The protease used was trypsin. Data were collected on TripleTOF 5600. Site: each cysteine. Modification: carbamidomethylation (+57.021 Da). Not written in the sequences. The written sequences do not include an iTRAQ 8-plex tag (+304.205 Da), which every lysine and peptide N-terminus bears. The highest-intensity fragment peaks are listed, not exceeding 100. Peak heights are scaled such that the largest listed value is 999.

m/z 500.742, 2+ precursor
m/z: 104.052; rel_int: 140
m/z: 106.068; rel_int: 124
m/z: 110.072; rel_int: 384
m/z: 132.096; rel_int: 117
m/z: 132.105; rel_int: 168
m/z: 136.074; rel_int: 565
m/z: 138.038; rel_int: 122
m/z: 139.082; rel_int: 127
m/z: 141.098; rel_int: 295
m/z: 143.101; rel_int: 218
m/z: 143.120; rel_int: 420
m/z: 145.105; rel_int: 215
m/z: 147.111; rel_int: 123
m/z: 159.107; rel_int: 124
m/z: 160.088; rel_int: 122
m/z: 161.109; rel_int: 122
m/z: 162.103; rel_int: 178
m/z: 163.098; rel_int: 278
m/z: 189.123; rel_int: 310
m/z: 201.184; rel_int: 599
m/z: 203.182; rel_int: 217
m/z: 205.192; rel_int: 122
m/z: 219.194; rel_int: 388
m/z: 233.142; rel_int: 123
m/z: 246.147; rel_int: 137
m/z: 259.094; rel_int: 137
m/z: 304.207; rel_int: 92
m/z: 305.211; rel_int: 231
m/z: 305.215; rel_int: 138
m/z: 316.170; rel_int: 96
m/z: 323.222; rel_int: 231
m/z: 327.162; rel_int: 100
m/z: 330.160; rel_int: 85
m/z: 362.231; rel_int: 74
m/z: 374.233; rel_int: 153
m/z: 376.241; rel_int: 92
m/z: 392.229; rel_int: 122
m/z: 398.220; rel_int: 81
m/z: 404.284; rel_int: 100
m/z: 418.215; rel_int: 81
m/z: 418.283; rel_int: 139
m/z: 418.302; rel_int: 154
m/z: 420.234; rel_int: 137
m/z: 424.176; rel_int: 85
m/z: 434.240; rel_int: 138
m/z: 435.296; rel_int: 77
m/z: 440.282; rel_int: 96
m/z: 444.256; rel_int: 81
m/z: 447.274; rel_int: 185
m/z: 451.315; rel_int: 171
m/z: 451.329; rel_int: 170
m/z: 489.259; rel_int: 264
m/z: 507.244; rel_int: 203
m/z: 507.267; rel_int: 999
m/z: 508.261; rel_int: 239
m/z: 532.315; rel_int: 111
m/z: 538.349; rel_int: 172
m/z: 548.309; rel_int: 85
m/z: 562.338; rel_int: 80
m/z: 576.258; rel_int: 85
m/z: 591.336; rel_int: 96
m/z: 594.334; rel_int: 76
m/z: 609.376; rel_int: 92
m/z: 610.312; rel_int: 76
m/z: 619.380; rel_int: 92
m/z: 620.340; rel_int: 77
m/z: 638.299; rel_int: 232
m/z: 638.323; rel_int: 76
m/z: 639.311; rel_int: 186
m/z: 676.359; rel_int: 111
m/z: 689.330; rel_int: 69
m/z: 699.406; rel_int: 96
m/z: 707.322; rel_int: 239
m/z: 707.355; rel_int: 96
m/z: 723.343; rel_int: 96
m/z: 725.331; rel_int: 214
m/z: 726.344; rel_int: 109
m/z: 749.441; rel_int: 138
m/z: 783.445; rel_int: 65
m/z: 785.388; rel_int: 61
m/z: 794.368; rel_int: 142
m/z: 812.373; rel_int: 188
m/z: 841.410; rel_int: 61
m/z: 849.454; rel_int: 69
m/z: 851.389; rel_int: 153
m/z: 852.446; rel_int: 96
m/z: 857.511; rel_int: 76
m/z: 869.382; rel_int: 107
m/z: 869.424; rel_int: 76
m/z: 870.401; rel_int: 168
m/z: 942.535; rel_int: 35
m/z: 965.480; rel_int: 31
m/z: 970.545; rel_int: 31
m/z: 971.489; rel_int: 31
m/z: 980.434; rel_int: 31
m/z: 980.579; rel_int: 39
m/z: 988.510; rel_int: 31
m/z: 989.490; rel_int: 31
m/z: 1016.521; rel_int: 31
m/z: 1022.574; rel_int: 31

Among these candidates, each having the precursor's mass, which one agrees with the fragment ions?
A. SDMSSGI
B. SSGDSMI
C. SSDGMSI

A fits best. How many b and y ions match? 6 for A, 1 for B and 1 for C.

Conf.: 0.95
Peak annotations:
- y2 +GI, 189.123
- b2 +SD, 507.267
- b3 +M, 638.323
- b4 +S, 725.331
- b5 +S, 812.373
- b6 +G, 869.382
- b2-H2O, 489.259
- b4-H2O, 707.322
- b5-H2O, 794.368
- b6-H2O, 851.389
- a3, 610.312
- imm(M), 104.052
- whole tag, 305.211